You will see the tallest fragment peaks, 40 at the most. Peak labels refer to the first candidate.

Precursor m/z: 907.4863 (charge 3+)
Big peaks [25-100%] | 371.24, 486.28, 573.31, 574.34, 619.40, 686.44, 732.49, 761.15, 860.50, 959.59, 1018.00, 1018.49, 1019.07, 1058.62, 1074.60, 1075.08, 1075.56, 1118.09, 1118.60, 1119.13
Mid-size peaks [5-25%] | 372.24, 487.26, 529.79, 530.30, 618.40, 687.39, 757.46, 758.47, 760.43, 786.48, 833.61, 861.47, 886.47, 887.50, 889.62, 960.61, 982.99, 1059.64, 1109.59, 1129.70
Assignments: 573.31 = y5 | 1018.49 = b17++ | 486.28 = y4 | 371.24 = y3 | 1074.60 = b18++ | 860.50 = b6 | 1058.62 = b8 | 959.59 = b7 | 1118.09 = b19++ | 574.34 = y5 isotope | 686.44 = y6 | 760.43 = b12++ | 757.46 = y7 | 886.47 = y8 | 1059.64 = b8 isotope | 960.61 = b7 isotope | 982.99 = b16++ | 1129.70 = b9 | 687.39 = y6 isotope | 487.26 = y4 isotope | 758.47 = y7 isotope | 372.24 = y3 isotope
First choice: (+304.21)-AANVTVVVADQFDSLEALSDPVR (prob. 0.99)
Modified residues: a TMTpro tag on the N-terminus; Monoisotopic mass: 2719.4353 Da; Precursor error: +0.6 ppm; Share of listed intensity explained: 52%; Bond coverage: 11 of 22; Protein match: Cytoplasmic membrane protein FsxA (KY5_1158, A0A291Q3W0); Organism: Streptomyces formicae; Precursor neutral mass: 2719.437 Da

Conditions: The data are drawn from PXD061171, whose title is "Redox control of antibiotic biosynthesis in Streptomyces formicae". Sampled organism(s): Streptomyces formicae. Digest: trypsin. Setup: Orbitrap Eclipse, CID. Fragment m/z values are accurate only to about 0.5.